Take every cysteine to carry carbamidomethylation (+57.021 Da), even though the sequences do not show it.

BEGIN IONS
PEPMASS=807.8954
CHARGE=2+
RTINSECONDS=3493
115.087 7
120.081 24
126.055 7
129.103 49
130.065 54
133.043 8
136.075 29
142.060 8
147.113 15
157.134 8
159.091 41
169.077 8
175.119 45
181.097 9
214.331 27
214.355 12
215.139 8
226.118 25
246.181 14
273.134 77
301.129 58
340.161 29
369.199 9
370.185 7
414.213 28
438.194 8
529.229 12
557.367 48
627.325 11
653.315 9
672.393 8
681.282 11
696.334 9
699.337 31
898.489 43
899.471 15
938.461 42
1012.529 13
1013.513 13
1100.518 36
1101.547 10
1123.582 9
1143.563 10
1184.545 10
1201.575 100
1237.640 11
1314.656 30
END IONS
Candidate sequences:
* NWITSNSLGLCGHR: 0.99
Chemical formula: C68H107N23O21S
Monoisotopic mass: 1613.7733 Da
Error: +1.8 ppm
Share of listed intensity explained: 45%
Cleavages seen: 7 of 13
Protein: Protein disulfide-isomerase (DPMN_114495, A0A9D4QRL5)
Location: 223-236
Order not fixed by the main ion series: N1-W2, S5-L8, G9-L10, G12-H13
Identified fragments: Imm-C(cam) at 133.043, Imm-W at 159.091, y1 at 175.119, internal IT at 215.139, a2 at 273.134, b2 at 301.129, y3 at 369.199, b3 at 414.213, y4 at 529.229, y6 at 699.337, y10 at 1100.518, y11-17 at 1184.545, y11 at 1201.575, y12 at 1314.656

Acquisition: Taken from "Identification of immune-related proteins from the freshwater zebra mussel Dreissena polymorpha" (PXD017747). Sample from Dreissena polymorpha. The proteins had been digested by trypsin. What were the spectra measured on? Q Exactive HF.